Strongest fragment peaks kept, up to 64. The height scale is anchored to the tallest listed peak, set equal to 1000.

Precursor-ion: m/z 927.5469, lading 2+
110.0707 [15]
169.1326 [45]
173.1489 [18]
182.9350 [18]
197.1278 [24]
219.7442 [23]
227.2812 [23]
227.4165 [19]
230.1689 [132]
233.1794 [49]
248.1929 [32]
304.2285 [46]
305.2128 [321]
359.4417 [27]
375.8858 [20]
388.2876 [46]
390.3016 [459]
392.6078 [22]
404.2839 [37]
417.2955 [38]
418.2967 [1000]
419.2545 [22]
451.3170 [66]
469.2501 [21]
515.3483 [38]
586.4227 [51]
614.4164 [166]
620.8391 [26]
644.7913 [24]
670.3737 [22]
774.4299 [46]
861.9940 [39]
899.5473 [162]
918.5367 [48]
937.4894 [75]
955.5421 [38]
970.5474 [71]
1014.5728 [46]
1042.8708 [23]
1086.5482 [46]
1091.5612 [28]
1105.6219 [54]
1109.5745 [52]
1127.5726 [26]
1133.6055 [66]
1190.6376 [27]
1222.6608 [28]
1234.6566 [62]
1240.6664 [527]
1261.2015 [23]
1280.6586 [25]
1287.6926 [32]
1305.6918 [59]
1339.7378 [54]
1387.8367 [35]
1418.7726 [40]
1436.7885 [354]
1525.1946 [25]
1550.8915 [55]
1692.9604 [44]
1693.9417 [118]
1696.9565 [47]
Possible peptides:
1) (+304.21)-IPVPEDK(+304.21)YTAL, probability 0.99
Molecular formula: C74[13C]14H142N14[15N]4O24
Calculated monoisotopic mass: 1853.0795 Da
Species: Mus musculus
Measured neutral mass: 1853.079 Da
Residues whose order the peaks leave open: P4-E5, T9-A10
Labelled peaks:
418.2967,b1+
1240.6664,y8+
390.3016,a1+
1436.7885,y10+
305.2128,cleaved tag
614.4164,b3+
899.5473,y5+
937.4894,int. PEDK(+304.21)Y
970.5474,int. PVPEDK(+304.21)
1550.8915,b8+
1339.7378,y9+
586.4227,a3+
918.5367,precursor-H2O++
774.4299,int. PEDK(+304.21)
1014.5728,y6+
169.1326,int. PV-CO
1418.7726,y10-H2O+
861.9940,b10++
515.3483,b2+
955.5421,b6+
1387.8367,b7+
1222.6608,y8-H2O+
620.8391,y8++
197.1278,int. PV
670.3737,y9++

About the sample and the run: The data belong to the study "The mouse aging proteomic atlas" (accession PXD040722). Species sampled: Mus musculus. The sample was digested using trypsin. Data acquired on Orbitrap Fusion Lumos.